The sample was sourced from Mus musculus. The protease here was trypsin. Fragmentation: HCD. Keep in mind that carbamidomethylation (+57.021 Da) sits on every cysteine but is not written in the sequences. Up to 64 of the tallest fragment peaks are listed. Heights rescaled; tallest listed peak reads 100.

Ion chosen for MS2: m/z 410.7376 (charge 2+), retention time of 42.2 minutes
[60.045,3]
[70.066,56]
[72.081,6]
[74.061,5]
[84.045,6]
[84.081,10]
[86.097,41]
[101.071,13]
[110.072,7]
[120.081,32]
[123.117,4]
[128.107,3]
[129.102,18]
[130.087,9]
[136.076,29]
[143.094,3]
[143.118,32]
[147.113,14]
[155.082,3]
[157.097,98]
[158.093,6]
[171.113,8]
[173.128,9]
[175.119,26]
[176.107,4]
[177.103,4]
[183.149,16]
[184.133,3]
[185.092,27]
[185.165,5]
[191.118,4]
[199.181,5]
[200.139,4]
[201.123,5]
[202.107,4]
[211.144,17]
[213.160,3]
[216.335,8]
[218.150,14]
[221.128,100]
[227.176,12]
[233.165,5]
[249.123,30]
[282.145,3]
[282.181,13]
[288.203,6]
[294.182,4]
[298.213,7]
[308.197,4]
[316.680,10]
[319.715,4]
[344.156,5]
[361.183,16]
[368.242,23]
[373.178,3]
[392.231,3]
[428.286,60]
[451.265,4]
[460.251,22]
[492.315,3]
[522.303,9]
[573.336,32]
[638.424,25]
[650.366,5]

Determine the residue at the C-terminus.
R (arginine).

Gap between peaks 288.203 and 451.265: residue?
Here the gap is 163.062, a match for tyrosine (Y) with its residue mass of 163.063.

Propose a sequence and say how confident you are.
GLQAYIR
Confidence: firm

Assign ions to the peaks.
{"y1 +R": 175.119, "y2 +I": 288.203, "y3 +Y": 451.265, "y4 +A": 522.303, "y5 +Q": 650.366, "b2 +GL": 171.113, "y1-NH3": 158.093, "b3-NH3": 282.145, "a2": 143.118, "Q-NH3 immonium": 84.045, "L/I immonium": 86.097, "Q immonium": 101.071, "Y immonium": 136.076}

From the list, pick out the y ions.
y1, y2, y3, y4 and y5.

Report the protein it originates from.
Aromatic-L-amino-acid decarboxylase (Ddc, O88533), residues 373 to 379.

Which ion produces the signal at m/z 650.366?
The signal at m/z 650.366 corresponds to y5, namely the last 5 residues (QAYIR), charge 1+.

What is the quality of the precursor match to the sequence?
The m/z should be 410.7374 in theory, so the error is +0.4 ppm.